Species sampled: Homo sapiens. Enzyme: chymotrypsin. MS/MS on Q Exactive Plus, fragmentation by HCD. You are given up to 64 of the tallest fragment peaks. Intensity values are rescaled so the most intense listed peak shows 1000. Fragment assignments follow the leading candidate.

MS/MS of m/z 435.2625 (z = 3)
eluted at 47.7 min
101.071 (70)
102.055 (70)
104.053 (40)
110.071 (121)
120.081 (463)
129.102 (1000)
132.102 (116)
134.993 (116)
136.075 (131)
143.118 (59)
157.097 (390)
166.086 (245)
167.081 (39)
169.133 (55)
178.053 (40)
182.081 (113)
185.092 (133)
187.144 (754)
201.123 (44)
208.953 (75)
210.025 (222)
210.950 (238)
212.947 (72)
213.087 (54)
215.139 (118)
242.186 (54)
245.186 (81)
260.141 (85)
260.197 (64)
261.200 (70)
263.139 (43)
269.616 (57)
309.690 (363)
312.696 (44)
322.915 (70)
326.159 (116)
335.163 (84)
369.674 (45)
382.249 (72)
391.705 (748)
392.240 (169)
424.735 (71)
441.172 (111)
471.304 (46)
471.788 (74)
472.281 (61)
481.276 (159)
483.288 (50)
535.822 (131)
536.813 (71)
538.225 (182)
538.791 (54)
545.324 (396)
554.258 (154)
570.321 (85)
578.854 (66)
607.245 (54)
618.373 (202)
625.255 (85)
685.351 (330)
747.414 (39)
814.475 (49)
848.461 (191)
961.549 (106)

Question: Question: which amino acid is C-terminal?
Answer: Phenylalanine (F)

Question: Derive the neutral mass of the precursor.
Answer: (m/z − 1.00728) × 3 = 1302.766 Da.

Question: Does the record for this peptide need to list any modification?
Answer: Negative.

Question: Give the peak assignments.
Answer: y1 +F = 166.086 | y5 = 618.373 | y5 2+ = 309.690 | y6 +E = 747.414 | y7 +T = 848.461 | y7 2+ = 424.735 | y8 +L = 961.549 | y8 2+ = 481.276 | y9 2+ +K = 545.324 | b2 +TL = 215.139 | y9-NH3 2+ = 536.813 | a2 = 187.144 | E immonium = 102.055 | F immonium = 120.081

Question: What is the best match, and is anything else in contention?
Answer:
#1 TLKLTEPRKAF 99%